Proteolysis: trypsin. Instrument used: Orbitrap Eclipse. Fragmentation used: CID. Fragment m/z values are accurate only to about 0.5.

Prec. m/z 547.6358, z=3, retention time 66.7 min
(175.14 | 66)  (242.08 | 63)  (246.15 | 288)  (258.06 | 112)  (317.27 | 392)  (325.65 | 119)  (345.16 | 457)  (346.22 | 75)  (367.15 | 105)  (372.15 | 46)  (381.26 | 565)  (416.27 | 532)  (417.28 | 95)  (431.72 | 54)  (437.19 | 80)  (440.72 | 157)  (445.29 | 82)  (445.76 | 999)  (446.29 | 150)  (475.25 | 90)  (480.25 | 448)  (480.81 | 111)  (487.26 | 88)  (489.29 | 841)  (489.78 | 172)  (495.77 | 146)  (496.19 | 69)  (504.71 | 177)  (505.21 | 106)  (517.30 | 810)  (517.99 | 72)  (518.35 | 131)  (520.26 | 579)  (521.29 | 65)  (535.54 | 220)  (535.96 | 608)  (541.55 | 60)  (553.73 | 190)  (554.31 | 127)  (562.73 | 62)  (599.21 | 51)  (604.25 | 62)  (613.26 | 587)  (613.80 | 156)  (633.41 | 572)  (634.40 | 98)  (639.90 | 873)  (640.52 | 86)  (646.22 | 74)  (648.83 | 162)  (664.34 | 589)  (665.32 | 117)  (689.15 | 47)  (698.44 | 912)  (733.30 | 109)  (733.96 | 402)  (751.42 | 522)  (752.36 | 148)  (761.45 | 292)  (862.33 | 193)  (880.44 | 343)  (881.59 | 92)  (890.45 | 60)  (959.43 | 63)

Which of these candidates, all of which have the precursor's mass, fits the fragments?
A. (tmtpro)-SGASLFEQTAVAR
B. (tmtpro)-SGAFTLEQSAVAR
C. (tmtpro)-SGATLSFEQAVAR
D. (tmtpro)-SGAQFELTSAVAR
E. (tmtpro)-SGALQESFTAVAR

E.

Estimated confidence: 99%
Fragment assignments:
| m/z | ion |
|---|---|
| 175.14 | y1 |
| 246.15 | y2 |
| 345.16 | y3 |
| 416.27 | y4 |
| 417.28 | y4 M+1 |
| 431.72 | y8-H2O^2 |
| 440.72 | y8^2 |
| 445.76 | b6^2 |
| 480.25 | b7-H2O^2 |
| 489.29 | b7^2 |
| 495.77 | y9-H2O^2 |
| 504.71 | y9^2 |
| 517.30 | y5 |
| 520.26 | b3 |
| 521.29 | b3 M+1 |
| 562.73 | b8^2 |
| 604.25 | b9-H2O^2 |
| 613.26 | b9^2 |
| 633.41 | b4 |
| 634.40 | b4 M+1 |
| 639.90 | b10-H2O^2 |
| 648.83 | b10^2 |
| 664.34 | y6 |
| 665.32 | y6 M+1 |
| 698.44 | b11^2 |
| 733.96 | b12^2 |
| 751.42 | y7 |
| 752.36 | y7 M+1 |
| 761.45 | b5 |
| 880.44 | y8 |
| 881.59 | y8 M+1 |
| 890.45 | b6 |
| 959.43 | b7-H2O |